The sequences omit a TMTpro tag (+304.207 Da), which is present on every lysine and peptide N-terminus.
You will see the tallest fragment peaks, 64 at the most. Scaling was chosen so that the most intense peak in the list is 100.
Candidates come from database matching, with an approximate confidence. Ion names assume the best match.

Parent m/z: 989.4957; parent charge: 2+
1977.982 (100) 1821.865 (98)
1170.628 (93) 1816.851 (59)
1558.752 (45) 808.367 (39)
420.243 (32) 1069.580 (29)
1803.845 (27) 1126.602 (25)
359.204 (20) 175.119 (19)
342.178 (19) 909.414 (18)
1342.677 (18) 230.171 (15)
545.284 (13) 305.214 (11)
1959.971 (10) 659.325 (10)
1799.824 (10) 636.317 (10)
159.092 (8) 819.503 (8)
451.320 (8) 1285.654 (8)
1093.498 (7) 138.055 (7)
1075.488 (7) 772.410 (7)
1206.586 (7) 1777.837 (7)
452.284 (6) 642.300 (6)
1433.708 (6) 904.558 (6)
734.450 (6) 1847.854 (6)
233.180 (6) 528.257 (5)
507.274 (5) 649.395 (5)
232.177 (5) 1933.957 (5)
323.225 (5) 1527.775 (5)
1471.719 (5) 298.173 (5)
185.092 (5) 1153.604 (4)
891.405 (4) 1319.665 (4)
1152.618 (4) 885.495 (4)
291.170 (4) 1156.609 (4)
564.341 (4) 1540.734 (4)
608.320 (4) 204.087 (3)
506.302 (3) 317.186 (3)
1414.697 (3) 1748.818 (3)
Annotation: immonium W (159.09), y1 (175.12), internal PS (185.09), intact tag (305.21), y3-17 (342.18), y3 (359.20), b1 (420.24), b2 (507.27), y4-17 (528.26), y4 (545.28), a3 (608.32), b3 (636.32), y5-17 (642.30), y5 (659.33), y6 (772.41), b5 (808.37), y7 (885.50), b6-18 (891.41), b6 (909.41), y9 (1069.58), b8-18 (1075.49), b8 (1093.50), y10-18 (1152.62), y10-17 (1153.60), y10 (1170.63), b9 (1206.59), y11 (1285.65), b10 (1319.67), y12 (1342.68), b11 (1433.71), y13 (1471.72), y14-18 (1540.73), y14 (1558.75), precursor (1977.98)
Ranked matches:
#1 DSEGDTPSLINWPSR | confident, 99%
Calculated monoisotopic mass: 1976.9764 Da | Bond coverage: 12 of 14 | Measured neutral mass: 1976.977 Da | Residues the ladder does not order: P7-S8, P13-S14

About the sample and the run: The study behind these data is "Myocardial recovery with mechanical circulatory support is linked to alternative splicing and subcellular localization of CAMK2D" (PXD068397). The sample under study is from Homo sapiens. The study seeks molecular signatures of myocardial recovery (reverse remodeling) after left ventricular assist device support in heart failure. Paired pre- and post-LVAD myocardial samples from responders and non-responders, plus non-failing control hearts, were profiled by RNA-seq and TMT proteomics and phosphoproteomics, with follow-up in rodent cardiomyocytes and engineered heart tissues. Digestion of the proteins employed trypsin. Spectrometer: Q Exactive HF-X. The software merged each recognised isotope cluster into one peak at charge 1.